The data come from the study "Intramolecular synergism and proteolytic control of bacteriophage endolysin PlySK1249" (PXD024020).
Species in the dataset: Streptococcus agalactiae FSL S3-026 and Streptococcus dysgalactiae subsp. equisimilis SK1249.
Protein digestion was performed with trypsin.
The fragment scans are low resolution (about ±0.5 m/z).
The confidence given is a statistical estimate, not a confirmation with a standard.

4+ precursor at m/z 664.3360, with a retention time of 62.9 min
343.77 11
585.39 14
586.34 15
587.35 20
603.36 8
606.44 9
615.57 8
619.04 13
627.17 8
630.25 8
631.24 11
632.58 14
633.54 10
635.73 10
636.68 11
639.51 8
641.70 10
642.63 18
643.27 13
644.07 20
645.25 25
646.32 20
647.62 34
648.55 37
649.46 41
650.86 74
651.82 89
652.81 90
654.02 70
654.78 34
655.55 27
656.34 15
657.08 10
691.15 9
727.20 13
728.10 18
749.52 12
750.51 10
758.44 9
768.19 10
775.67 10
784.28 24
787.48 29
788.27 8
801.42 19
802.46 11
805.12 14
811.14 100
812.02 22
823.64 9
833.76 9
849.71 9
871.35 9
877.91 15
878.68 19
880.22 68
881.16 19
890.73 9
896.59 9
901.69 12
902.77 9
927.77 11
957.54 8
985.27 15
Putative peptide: SHAIEETKPFSILLMGVDTGSEHR (0.99)
Modifications: none
Monoisotopic mass: 2653.3170 Da
Error: -0.8 ppm
Intensity explained: 22%
Backbone bonds with an ion: 7 of 23
Observed mass: 2653.315 Da
Annotation: y5 at 585.39, b14^2 or y7-NH3 at 784.28, y7 at 801.42, y7 iso1 at 802.46, y22^3 at 811.14, b15^2 at 849.71, b16^2 at 877.91, y16^2 at 880.22, b8 at 896.59, b17^2 at 927.77, y9 at 957.54, b18^2 at 985.27